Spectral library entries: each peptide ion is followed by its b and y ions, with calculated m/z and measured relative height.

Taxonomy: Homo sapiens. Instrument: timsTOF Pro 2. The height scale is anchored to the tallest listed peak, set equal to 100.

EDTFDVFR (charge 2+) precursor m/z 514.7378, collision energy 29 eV
245.077 20 b2
322.187 27 y2
346.124 22 b3
421.256 48 y3
536.283 100 y4
608.220 24 b5
683.351 51 y5
784.399 54 y6
899.426 17 y7

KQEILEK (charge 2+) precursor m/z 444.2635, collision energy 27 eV
257.161 28 b2
276.155 57 y2
386.203 38 b3
389.239 71 y3
499.287 23 b4
502.324 45 y4
612.372 82 b5
631.366 34 y5
741.414 34 b6
759.425 100 y6

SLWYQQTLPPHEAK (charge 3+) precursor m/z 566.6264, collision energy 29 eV
218.150 26 y2
339.682 35 y6 2+
347.193 21 y3
387.203 35 b3
396.224 42 y7 2+
446.748 33 y8 2+
484.251 31 y4
550.266 34 b4
574.807 12 y10 2+
581.304 16 y5
656.338 18 y11 2+
678.325 14 b5
678.357 100 y6
749.378 36 y12 2+
776.383 30 b13 2+
791.441 13 y7
806.383 13 b6
892.489 6 y8
907.431 5 b7
1020.547 20 y9

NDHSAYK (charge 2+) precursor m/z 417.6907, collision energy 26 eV
310.176 88 y2
367.136 33 b3
381.213 33 y3
454.168 57 b4
468.245 100 y4
525.205 96 b5
605.304 28 y5
688.269 15 b6
720.331 80 y6

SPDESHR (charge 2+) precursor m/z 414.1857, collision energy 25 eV
300.119 4 b3
312.178 19 y2
399.210 24 y3
429.162 28 b4
516.194 18 b5
528.253 48 y4
643.279 100 y5
653.253 42 b6
740.332 15 y6

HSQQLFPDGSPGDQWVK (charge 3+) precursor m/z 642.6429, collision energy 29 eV
246.181 22 y2
297.653 37 b5 2+
353.157 20 b3
371.188 28 b6 2+
415.214 76 y7 2+
432.261 14 y3
477.227 32 b8 2+
481.215 88 b4
487.241 25 y9 2+
505.738 20 b9 2+
549.254 32 b10 2+
560.319 24 y4
593.280 93 y11 2+
594.299 81 b5
666.815 23 y12 2+
675.346 11 y5
723.357 19 y13 2+
732.367 21 y6
741.368 100 b6
829.420 59 y7
840.874 22 b15 2+
851.415 25 y15 2+
916.452 20 y8
953.448 5 b8
973.474 26 y9
1010.469 24 b9
1088.501 7 y10
1097.501 12 b10
1185.553 27 y11
1332.622 13 y12